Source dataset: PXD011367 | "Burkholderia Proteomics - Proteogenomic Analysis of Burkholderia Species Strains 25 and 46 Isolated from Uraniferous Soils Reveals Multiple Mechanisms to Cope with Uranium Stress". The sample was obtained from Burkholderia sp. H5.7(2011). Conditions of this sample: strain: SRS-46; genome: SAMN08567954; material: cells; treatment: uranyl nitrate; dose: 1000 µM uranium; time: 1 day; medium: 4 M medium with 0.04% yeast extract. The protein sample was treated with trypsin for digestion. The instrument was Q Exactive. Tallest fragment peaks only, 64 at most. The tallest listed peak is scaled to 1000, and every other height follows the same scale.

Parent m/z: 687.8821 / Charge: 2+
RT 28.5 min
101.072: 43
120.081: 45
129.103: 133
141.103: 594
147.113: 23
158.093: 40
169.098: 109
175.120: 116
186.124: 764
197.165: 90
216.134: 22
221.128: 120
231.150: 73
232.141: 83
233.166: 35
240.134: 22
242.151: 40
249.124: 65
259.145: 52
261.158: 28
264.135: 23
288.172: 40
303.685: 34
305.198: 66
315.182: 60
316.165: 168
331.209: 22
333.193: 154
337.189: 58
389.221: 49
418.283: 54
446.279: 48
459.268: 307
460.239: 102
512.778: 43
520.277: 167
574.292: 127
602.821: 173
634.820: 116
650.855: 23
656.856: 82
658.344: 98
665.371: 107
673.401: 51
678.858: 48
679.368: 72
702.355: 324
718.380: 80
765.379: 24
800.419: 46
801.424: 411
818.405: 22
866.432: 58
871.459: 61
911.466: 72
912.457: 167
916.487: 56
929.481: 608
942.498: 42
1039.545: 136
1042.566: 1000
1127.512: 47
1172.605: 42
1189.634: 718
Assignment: [Carbamidomethyl]-KFIQVQDQVGR (0.80); or K[Carbamidomethyl]FIQVQDQVGR (0.10)
The site of the modification is ambiguous.
Fragment matches (top candidate): 101.07 (imm. Q), 120.08 (imm. F), 158.09 (y1-NH3), 175.12 (y1), 186.12 (b1), 232.14 (y2), 233.17 (FI-CO internal), 242.15 (IQ internal), 261.16 (FI internal), 305.20 (a2), 315.18 (b2-H2O), 316.17 (b2-NH3), 331.21 (y3), 333.19 (b2), 389.22 (FIQ internal), 418.28 (a3), 446.28 (b3), 459.27 (y4), 512.78 (y9-H2O^2+), 574.29 (y5), 673.40 (b5), 679.37 (parent-NH3^2+), 702.36 (y6), 801.42 (y7), 911.47 (y8-H2O), 912.46 (y8-NH3), 916.49 (b7), 929.48 (y8), 1042.57 (y9), 1172.61 (y10-NH3), 1189.63 (y10)